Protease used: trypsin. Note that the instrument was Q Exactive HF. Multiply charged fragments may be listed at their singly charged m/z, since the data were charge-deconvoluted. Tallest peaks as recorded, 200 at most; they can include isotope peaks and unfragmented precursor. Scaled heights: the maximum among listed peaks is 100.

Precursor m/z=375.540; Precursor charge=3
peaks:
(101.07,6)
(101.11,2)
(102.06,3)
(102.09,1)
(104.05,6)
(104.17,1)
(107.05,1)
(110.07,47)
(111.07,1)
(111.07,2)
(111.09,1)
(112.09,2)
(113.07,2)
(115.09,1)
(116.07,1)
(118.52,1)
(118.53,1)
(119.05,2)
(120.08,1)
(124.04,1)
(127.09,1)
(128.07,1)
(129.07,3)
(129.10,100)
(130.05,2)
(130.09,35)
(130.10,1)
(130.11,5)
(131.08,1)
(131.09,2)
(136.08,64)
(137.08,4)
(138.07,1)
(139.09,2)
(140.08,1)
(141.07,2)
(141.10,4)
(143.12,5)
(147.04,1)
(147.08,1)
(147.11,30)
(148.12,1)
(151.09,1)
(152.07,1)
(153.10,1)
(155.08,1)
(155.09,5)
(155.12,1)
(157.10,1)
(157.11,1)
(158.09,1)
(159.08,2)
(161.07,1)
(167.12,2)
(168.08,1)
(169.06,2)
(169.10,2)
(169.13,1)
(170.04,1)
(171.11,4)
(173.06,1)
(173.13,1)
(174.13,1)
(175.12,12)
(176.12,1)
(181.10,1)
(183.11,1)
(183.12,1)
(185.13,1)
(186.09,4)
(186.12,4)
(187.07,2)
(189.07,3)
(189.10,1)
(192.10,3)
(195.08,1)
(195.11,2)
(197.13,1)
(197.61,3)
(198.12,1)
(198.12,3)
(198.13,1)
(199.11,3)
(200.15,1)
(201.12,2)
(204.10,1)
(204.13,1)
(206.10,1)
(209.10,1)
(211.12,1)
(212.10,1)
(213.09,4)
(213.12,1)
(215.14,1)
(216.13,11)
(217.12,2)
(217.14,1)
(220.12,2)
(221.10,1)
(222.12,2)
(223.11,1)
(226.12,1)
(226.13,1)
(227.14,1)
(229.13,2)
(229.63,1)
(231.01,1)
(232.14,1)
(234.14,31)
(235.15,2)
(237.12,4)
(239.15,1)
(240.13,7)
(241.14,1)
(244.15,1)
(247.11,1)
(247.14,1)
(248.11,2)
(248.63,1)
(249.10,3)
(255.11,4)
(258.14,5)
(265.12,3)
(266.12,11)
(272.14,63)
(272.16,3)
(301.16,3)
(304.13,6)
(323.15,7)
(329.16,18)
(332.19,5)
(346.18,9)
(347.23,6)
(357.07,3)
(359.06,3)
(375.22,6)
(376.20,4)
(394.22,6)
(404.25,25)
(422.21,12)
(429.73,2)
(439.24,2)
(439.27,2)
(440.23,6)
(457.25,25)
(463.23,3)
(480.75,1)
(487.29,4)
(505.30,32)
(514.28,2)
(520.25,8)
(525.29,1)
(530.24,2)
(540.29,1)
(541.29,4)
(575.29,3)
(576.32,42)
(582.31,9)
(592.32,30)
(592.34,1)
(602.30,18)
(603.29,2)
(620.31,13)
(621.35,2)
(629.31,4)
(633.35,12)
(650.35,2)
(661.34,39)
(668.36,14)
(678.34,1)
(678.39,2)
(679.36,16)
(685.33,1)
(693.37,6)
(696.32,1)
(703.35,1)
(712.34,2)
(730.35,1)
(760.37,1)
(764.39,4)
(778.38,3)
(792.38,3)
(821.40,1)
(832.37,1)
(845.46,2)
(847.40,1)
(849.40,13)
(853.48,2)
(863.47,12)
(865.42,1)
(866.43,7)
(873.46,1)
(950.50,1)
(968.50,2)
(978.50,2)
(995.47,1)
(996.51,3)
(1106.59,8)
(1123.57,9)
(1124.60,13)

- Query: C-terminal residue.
  Lysine, written K.

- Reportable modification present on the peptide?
  Yes - deamidation on N2.

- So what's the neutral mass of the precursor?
  Taking the proton mass 1.00728 off the m/z and then multiplying by 3 gives 1123.598 Da.

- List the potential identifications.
  RN[Deamidated]GKYTGLSK, 0.99

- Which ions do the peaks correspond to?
  101.11	immonium K
112.09	immonium R-NH3
129.10	y1-H2O
130.09	y1-NH3
131.08	internal TG-CO
136.08	immonium Y
137.08	immonium Y M+1
141.07	internal TG-H2O
143.12	internal GL-CO
147.11	y1
148.12	y1 M+1
159.08	internal TG
171.11	internal GL
173.06	internal N[Deamidated]G
173.13	internal LS-CO
183.11	internal LS-H2O
186.12	internal GK
201.12	internal LS
216.13	y2-H2O
217.12	y2-NH3
217.14	y2-H2O M+1
220.12	b4-H2O++
229.13	b4++
229.63	b4++ M+1
234.14	y2
235.15	y2 M+1
237.12	internal YT-CO
240.13	internal GLS-H2O
241.14	internal GLS-H2O M+1
244.15	y5-H2O++
247.11	internal YT-H2O
255.11	b2-NH3
258.14	internal GLS
265.12	internal YT
272.14	b2
272.16	internal TGL
301.16	a3
329.16	b3
347.23	y3
404.25	y4
439.24	b4-H2O
440.23	b4-NH3
457.25	b4
480.75	b9-H2O++
487.29	y5-H2O
505.30	y5
592.32	a5
602.30	b5-H2O
603.29	b5-NH3
620.31	b5
650.35	y6-H2O
668.36	y6
703.35	b6-H2O
760.37	b7-H2O
778.38	b7
853.48	y8
873.46	b8-H2O
950.50	a9
968.50	y9
978.50	b9
1124.60	precursor

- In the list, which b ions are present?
  b2, b3, b4, b5, b7 and b9.